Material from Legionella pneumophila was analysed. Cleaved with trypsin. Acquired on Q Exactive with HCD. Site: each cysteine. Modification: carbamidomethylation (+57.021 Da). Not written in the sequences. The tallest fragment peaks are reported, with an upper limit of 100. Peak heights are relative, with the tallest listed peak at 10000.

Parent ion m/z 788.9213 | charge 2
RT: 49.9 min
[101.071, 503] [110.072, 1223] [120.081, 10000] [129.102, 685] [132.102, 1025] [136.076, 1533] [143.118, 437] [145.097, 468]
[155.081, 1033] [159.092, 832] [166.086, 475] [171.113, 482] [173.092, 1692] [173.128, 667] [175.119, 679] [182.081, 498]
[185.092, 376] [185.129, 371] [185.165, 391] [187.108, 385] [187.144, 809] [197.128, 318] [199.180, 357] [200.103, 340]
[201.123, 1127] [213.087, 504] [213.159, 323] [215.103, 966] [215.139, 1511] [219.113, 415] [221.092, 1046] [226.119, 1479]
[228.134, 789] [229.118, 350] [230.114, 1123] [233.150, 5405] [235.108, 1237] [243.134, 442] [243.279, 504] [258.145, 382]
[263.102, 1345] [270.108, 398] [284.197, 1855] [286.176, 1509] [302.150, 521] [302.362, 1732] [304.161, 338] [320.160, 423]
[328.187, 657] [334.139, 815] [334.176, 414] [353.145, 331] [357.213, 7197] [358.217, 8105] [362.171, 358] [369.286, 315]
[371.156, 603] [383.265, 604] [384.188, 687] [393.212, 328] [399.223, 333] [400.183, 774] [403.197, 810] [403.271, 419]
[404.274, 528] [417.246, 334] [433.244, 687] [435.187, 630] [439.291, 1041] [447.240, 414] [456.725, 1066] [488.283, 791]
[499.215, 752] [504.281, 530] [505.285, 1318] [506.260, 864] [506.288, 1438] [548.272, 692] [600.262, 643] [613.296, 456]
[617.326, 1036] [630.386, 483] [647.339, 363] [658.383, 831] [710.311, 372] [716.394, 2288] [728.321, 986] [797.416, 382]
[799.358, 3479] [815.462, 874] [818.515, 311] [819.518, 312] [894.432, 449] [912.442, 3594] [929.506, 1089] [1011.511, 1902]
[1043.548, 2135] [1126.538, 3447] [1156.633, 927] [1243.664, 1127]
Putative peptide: YGLSLNNVVEALER
Estimated confidence: 90%
Close rivals: nothing close
PTMs: none
Chemical formula: C69H113N19O23
Matched intensity: 14%
Bond coverage: 12 of 13
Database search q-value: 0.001
Neutral mass: 1575.828 Da
Order not fixed by the main ion series: Y1-G2
Peak identities: {"136.076": "Y immonium", "175.119": "y1", "221.092": "b2", "304.161": "y2", "334.176": "b3", "403.197": "b4-18", "417.246": "y3", "488.283": "y4", "617.326": "y5", "716.394": "y6", "815.462": "y7", "929.506": "y8", "1043.548": "y9", "1156.633": "y10", "1243.664": "y11"}